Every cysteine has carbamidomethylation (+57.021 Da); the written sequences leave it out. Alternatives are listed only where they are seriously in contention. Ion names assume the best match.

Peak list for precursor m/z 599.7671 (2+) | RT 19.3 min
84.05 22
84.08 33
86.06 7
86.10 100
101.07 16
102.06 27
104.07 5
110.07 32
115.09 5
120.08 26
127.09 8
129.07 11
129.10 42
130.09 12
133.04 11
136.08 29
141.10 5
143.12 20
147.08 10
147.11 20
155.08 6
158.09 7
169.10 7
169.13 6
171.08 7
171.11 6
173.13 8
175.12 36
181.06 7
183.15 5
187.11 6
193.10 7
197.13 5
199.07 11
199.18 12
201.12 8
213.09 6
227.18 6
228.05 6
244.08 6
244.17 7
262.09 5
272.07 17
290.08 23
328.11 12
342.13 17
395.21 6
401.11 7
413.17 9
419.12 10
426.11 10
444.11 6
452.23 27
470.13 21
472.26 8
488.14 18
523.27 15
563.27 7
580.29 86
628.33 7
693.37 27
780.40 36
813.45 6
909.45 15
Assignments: 86.10 -> imm(L/I); 580.29 -> y6; 780.40 -> y8; 175.12 -> y1; 136.08 -> imm(Y); 693.37 -> y7; 452.23 -> y4; 102.06 -> a1; 290.08 -> b2; 84.05 -> imm(E-H2O); 143.12 -> internal-LG-CO; 488.14 -> b4-H2O; 272.07 -> b2-H2O; 523.27 -> y5; 909.45 -> y9; 133.04 -> imm(C(cam)); 419.12 -> b3; 201.12 -> internal-SL; 173.13 -> internal-SL-CO; 158.09 -> y1-NH3; 563.27 -> y6-NH3; 395.21 -> y3; 171.11 -> internal-LG; 262.09 -> a2
Possible peptides: {"(fo)-TCESLGAGGYR": "90%"}
Molecular formula: C48H75N15O19S | Monoisotopic mass: 1197.5084 Da | Backbone bonds with an ion: 8 of 10 | From protein: Basement membrane-specific heparan sulfate proteoglycan core protein (HSPG2, P98160) | Position in protein: 1627-1637 | Taxon: Homo sapiens | Order not fixed by the main ion series: T1-C2, G9-Y10

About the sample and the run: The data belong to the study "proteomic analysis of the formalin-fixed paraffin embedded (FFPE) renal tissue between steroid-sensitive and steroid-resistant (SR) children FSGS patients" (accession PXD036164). Sampled organism(s): Homo sapiens. FFPE sections deparaffinized (xylene, ethanol series), lysed/reduced/alkylated at 99°C, trypsin digested, C18 desalted; EASY-nLC 1200 C18 75 min gradient on Q Exactive HF-X, DDA, HCD. Sample conditions: material: kidney biopsy, formalin-fixed paraffin-embedded; clinical group: focal segmental glomerulosclerosis (children). The enzyme used for digestion was trypsin. The technique used to fragment the peptides was HCD.